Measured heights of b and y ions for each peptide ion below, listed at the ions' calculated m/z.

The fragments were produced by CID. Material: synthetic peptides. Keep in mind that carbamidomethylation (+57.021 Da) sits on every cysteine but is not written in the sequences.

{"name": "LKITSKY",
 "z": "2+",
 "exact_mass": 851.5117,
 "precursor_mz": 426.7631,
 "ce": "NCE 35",
 "mz": [182.081,242.186,310.176,336.226,355.270,370.221,397.208,456.318,498.256,543.350,611.340,671.445,739.435],
 "intensity": [10,29,3,3,13,19,8,3,27,2,100,16,3],
 "label": ["y1","b2","y2","b6^2","b3","y6^2","y3","b4","y4","b5","y5","b6","y6"]}

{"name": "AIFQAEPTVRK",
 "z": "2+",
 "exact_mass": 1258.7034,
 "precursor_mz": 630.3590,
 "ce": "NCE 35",
 "mz": [185.128,303.214,332.197,400.735,402.282,460.255,464.764,503.330,531.293,538.298,557.306,594.840,600.383,660.335,729.425,800.462,928.521,957.504,1075.589,1113.605],
 "intensity": [2,6,5,2,2,4,10,5,11,100,1,5,85,8,36,47,17,2,10,5],
 "label": ["b2","y2","b3","y7^2","y3","b4","y8^2","y4","b5","y9^2","b10^2","y10^2","y5","b6","y6","y7","y8","b9","y9","b10"]}

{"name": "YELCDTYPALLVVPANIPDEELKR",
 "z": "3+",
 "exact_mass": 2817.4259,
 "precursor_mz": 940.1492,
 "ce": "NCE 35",
 "mz": [293.113,395.209,406.197,443.735,500.277,566.228,641.344,674.383,681.255,690.878,740.412,782.303,796.954,886.463,889.015,945.366,999.547,1019.073,1069.596,1113.590,1127.110,1184.627,1207.125,1226.540,1263.667,1281.680,1328.189,1339.624,1380.748,1438.692,1479.817,1537.761],
 "intensity": [12,4,7,2,2,5,61,8,6,26,7,7,12,32,5,2,3,54,53,7,92,3,100,10,75,86,2,4,15,4,4,5],
 "label": ["b2","y6^2","b3","y7^2","y8^2","b4","y11^2","y5","b5","y12^2","y13^2","b6","y14^2","y7","y16^2","b7","y8","y18^2","y19^2","y9","y20^2","y10","y21^2","b10","y22^2","y11","y23^2","b11","y12","b12","y13","b13"]}